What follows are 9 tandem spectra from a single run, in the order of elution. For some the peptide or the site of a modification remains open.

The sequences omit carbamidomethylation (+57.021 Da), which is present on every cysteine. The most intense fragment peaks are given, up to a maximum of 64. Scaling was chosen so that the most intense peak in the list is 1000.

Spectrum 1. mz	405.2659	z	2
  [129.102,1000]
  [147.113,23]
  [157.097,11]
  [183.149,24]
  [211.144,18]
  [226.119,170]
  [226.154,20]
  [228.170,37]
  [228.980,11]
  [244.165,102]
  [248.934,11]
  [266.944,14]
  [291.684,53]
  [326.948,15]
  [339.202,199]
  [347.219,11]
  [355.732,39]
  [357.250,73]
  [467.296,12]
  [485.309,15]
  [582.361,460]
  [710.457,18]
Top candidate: VKPQIPK, 98%
Fragment annotation: y1+ 147.113, y2+ 244.165, y3+ 357.250, y4+ 485.309, y5+ 582.361, y5++ 291.684, y6+ 710.457, y6++ 355.732, b2+ 228.170, y1-H2O+ 129.102, y2-H2O+ 226.154, y4-H2O+ 467.296, y6-NH3++ 347.219, b2-NH3+ 211.144, int PQI 339.202

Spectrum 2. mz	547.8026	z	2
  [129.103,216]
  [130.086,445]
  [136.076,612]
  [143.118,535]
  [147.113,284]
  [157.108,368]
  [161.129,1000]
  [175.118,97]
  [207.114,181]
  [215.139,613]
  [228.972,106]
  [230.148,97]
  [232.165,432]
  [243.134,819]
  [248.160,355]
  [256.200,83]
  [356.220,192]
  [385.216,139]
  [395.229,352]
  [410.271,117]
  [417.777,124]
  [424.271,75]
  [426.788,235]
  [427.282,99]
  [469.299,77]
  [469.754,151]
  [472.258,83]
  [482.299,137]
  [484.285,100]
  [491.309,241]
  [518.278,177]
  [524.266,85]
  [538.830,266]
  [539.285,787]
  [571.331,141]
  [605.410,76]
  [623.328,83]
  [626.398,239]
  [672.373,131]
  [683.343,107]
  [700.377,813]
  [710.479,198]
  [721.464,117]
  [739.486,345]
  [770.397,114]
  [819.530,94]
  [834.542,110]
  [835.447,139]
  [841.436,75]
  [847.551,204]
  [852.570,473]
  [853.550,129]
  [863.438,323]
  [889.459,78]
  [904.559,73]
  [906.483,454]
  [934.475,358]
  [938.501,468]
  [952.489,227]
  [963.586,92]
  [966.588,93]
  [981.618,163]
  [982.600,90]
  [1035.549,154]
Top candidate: RPAFLEYAK, 60%
Fragment annotation: y1+ 147.113, y5+ 623.328, y6+ 770.397, y7+ 841.436, y8+ 938.501, y8++ 469.754, b4+ 472.258, y1-H2O+ 129.103, y1-NH3+ 130.086, precursor-NH3++ 539.285, Y immonium 136.076

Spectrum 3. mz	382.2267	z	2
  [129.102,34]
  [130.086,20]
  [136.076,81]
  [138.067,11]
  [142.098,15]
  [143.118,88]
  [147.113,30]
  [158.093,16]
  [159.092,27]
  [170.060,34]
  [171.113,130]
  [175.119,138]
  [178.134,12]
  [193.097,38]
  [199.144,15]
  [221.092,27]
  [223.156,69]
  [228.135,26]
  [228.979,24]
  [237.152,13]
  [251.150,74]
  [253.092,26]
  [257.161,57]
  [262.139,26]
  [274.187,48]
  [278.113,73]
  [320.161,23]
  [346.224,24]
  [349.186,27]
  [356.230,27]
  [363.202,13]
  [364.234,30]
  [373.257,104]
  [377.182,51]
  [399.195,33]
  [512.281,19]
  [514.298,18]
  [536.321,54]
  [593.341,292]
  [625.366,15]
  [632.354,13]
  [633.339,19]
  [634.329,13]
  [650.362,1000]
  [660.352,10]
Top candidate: LGGYVVR, 95%
Fragment annotation: y1+ 175.119, y2+ 274.187, y3+ 373.257, y4+ 536.321, y5+ 593.341, y6+ 650.362, b2+ 171.113, b3+ 228.135, y1-NH3+ 158.093, y2-NH3+ 257.161, y3-NH3+ 356.230, y6-NH3+ 633.339, a2+ 143.118, int GY-CO 193.097, int VV 199.144, int GY 221.092, int GGY 278.113, int GYV 320.161, int GGYV 377.182, Y immonium 136.076

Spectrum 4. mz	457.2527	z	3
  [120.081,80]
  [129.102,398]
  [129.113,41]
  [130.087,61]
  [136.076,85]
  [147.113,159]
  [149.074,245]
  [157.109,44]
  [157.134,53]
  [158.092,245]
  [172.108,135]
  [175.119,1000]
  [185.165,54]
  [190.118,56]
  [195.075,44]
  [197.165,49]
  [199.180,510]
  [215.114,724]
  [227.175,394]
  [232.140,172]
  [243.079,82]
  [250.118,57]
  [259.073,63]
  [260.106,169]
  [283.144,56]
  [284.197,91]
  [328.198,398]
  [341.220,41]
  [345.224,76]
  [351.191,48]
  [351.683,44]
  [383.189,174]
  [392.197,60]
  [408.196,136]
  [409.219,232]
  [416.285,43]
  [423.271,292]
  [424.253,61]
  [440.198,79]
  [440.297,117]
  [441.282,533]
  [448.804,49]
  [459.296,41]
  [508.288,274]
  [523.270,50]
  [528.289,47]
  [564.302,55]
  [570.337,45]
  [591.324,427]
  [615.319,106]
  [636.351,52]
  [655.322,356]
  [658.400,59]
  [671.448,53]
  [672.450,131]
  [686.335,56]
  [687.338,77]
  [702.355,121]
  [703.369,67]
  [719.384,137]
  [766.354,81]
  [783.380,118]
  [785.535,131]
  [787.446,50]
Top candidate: GKEGEVLSPLQGR, 40%
Fragment annotation: y1+ 175.119, y2+ 232.140, y5+ 570.337, y10++ 528.289, y1-H2O+ 157.109, y1-NH3+ 158.092, y2-NH3+ 215.114, b8-NH3+ 783.380, b8-NH3++ 392.197, R immonium 129.113

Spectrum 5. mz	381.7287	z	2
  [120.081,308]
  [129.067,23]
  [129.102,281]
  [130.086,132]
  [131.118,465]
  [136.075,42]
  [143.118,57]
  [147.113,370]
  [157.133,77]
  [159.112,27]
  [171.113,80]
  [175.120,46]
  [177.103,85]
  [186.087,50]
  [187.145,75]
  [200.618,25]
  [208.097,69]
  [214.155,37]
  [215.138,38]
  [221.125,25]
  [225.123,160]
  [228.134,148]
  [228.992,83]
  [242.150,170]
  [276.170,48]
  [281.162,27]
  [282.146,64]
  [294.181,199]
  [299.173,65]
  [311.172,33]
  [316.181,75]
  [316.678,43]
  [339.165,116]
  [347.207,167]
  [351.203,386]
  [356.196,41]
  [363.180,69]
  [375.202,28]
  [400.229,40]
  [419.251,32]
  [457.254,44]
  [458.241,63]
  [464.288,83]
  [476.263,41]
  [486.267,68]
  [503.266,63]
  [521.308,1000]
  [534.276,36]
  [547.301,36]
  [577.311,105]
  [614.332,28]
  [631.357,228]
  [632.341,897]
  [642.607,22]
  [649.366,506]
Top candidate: IQGLGFK, 95%
Fragment annotation: y1+ 147.113, y2+ 294.181, y3+ 351.203, y4+ 464.288, y5+ 521.308, y6+ 649.366, b2+ 242.150, b3+ 299.173, y1-H2O+ 129.102, y1-NH3+ 130.086, y2-H2O+ 276.170, y6-NH3+ 632.341, y6-NH3++ 316.678, b2-NH3+ 225.123, b3-H2O+ 281.162, b3-NH3+ 282.146, a2+ 214.155, int GL-CO 143.118, int GL 171.113, int QG 186.087, int GLG 228.134, int QGLG 356.196, int GLGF 375.202, F immonium 120.081

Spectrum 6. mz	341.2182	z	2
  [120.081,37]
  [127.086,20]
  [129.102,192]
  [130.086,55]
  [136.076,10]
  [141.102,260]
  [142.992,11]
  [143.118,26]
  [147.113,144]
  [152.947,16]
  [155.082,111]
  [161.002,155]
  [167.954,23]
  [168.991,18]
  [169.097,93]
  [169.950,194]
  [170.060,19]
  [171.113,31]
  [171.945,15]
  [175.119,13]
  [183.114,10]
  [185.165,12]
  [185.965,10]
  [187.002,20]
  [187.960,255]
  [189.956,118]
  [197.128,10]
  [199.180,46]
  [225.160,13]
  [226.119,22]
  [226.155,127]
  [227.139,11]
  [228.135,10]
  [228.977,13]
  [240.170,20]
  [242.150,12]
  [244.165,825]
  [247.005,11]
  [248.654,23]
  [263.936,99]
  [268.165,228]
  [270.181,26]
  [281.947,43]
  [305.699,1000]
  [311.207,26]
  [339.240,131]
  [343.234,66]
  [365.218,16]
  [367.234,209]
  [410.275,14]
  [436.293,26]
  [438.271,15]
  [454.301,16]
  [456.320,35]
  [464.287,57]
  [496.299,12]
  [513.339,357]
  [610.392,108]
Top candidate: not identified

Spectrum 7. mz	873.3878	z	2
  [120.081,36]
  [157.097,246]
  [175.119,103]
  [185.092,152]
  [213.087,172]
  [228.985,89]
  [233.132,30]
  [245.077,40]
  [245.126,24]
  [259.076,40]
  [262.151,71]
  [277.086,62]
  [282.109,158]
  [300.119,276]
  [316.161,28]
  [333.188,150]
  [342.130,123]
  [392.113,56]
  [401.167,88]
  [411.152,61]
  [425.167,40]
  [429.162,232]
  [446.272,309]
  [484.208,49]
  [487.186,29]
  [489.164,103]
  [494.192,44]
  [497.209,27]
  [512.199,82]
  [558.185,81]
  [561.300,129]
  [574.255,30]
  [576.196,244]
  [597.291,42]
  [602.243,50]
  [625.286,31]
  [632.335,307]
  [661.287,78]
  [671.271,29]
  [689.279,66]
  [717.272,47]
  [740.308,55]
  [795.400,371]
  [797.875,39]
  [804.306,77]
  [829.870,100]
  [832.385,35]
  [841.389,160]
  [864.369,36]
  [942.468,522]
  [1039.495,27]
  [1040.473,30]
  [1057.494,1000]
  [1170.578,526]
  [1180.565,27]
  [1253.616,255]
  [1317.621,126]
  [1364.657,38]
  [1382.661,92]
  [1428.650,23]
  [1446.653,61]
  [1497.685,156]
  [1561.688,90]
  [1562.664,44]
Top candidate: unidentified

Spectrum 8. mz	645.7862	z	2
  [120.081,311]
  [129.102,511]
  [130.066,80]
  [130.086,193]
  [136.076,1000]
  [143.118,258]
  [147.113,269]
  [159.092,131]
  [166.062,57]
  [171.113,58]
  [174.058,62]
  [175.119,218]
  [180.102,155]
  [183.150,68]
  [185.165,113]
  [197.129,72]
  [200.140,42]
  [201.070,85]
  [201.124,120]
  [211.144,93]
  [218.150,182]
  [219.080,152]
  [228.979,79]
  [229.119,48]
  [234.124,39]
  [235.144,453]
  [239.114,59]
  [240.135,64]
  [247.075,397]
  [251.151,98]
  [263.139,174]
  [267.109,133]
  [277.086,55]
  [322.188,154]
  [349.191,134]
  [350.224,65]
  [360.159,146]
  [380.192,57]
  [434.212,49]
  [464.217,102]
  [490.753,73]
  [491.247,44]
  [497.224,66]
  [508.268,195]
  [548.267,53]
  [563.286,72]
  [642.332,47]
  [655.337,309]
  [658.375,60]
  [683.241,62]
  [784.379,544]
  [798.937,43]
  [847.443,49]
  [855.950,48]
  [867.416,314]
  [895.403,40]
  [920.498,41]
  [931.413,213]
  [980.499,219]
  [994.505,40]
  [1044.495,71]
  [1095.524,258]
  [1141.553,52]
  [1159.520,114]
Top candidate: no confident match

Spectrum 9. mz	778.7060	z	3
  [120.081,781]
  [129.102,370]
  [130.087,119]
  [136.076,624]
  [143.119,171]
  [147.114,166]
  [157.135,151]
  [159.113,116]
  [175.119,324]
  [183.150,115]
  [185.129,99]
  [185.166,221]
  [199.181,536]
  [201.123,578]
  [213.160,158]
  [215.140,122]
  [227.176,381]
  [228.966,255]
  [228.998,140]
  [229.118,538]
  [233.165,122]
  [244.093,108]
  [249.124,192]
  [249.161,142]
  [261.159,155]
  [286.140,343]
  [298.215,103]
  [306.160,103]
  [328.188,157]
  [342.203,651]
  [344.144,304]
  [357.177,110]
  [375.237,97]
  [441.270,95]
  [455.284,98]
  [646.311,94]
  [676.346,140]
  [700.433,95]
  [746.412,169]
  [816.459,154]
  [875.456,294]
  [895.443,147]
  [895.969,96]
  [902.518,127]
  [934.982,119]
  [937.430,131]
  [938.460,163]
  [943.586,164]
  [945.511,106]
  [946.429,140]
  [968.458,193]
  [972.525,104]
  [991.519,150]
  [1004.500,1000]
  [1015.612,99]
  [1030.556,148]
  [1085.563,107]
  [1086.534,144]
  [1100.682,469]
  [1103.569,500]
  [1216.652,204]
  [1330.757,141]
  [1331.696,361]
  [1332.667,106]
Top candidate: no confident match

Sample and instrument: Sample details: organism: Metallosphaera javensis; material: whole cells; treatment: none (host monoculture). Proteolysis was carried out with trypsin. Instrument: Orbitrap Exploris 480 (fragmentation by HCD).